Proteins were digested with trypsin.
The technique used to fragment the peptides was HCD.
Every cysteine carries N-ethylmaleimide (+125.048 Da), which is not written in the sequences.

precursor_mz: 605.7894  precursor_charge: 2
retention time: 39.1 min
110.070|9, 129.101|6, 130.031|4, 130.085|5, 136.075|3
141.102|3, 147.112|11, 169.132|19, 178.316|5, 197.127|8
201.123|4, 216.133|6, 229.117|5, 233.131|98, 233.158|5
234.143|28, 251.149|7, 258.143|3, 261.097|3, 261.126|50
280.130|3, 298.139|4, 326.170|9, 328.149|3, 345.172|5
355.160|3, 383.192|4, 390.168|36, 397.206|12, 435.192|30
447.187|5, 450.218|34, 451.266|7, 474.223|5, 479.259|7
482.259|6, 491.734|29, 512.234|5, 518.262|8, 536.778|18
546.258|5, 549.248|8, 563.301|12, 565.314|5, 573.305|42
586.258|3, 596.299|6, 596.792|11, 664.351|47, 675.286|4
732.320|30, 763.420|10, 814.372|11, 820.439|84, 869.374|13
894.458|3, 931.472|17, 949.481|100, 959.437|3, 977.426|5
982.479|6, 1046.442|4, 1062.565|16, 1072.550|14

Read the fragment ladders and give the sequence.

A precursor at m/z 605.7894 with charge 2+ means a neutral mass of 1209.564 Da.

y series (read from the C-terminus; start 19.018, water plus a proton):
y1 147.112: +128.094 = K
y2 234.143: +87.031 = S
y3 397.206: +163.063 = Y
y4 512.234: +115.028 = D
y5 675.286: +163.052 = Y
y6 732.320: +57.034 = G
y7 869.374: +137.054 = H
Mass difference, last y ion to MH+: 341.20 = a gap of unknown composition

Take a proton (1.007) as the start and read the b series from the N-terminus:
b2 229.117: +228.110 = perhaps D + L/I, or E + V, or M + P (order unknown)
b4 479.259: +250.142 = perhaps H + L/I (order unknown)
b? 814.372: +335.113 = a gap of unknown composition
b? 977.426: +163.054 = Y
Subtract the last b ion from the whole peptide (MH+, less water): 215.13 = perhaps K + S (order unknown)

Joining the ladders at b 229.117 and y 869.374: 113.09 = L/I

So far the sequence reads (228.110 Da)LHGYDYSK, with masses in place of the unread parts. Leu and Ile weigh the same, so both are written L.

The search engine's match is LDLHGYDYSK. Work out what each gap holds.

LD weighs 228.111, for the gap of 228.110.
Its calculated mass is 1209.567 Da, and the precursor gives 1209.564.

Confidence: firm, 99%
Identified fragments: 147.112 y1, 234.143 y2, 397.206 y3, 512.234 y4, 675.286 y5, 732.320 y6, 869.374 y7, 435.192 y7++, 491.734 y8++, 549.248 y9++, 229.117 b2, 479.259 b4, 814.372 b7, 977.426 b8, 129.101 y1-H2O, 130.085 y1-NH3, 216.133 y2-H2O, 959.437 b8-H2O, 1046.442 b9-H2O, 201.123 a2, 451.266 a4, 596.792 p-H2O++, 110.070 immonium H, 136.075 immonium Y
Likely co-fragmented peptide: M(ox)LEGVTISESK, 2+, precursor 605.30. Ions: 261.126 b2, 390.168 b3, 447.187 b4, 450.218 y4, 546.258 b5, 563.301 y5, 664.351 y6, 763.420 y7, 820.439 y8, 949.481 y9, 1062.565 y10